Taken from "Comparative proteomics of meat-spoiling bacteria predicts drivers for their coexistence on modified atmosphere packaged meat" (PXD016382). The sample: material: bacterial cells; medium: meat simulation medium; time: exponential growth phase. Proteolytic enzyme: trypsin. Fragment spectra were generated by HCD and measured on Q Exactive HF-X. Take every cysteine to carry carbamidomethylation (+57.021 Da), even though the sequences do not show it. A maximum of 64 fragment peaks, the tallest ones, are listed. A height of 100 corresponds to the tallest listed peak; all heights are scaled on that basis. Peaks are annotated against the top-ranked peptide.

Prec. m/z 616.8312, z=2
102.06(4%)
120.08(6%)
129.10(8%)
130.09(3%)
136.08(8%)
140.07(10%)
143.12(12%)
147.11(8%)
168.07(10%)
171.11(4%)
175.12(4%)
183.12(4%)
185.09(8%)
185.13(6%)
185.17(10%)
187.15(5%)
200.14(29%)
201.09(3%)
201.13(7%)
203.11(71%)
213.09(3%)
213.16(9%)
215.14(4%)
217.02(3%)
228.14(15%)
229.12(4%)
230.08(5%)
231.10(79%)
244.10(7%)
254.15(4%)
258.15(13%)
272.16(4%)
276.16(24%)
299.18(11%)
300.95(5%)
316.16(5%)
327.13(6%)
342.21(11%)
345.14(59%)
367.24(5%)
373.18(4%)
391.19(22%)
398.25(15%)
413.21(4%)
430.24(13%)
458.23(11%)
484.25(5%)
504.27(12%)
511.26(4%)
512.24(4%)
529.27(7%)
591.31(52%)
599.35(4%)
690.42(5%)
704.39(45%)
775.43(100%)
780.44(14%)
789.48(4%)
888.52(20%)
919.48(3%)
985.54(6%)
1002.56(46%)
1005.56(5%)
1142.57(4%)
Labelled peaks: 102.06 = imm(E) | 129.10 = y(1)-18 | 130.09 = y(1)-17 | 147.11 = y(1) | 183.12 = internal-IS-18 | 185.13 = internal-IA | 200.14 = internal-NI-28 | 201.13 = internal-IS | 203.11 = a(2) | 213.09 = b(2)-18 | 228.14 = internal-NI | 229.12 = internal-ID | 231.10 = b(2) | 244.10 = internal-EN | 254.15 = internal-AIS-18 | 258.15 = y(2)-18 | 272.16 = internal-AIS | 276.16 = y(2) | 299.18 = internal-NIA | 316.16 = internal-SID | 327.13 = b(3)-18 | 345.14 = b(3) | 373.18 = y(3)-18 | 391.19 = y(3) | 430.24 = a(4) | 458.23 = b(4) | 504.27 = y(4) | 511.26 = b(5)-18 | 512.24 = b(5)-17 | 529.27 = b(5) | 591.31 = y(5) | 704.39 = y(6) | 775.43 = y(7) | 888.52 = y(8) | 985.54 = y(9)-17 | 1002.56 = y(9)
Proposed peptides: {"TENIAISIDEK": 0.99}
Modifications: none
Mass error: +14.8 ppm
Matched intensity: 79%
Bonds covered: 9 of 10
Source protein: Large ribosomal subunit protein bL25 (rplY, A0AAW9JXA6)
Taxon: Carnobacterium maltaromaticum
Observed mass: 1231.648 Da
Stretches of unproven order: T1-E2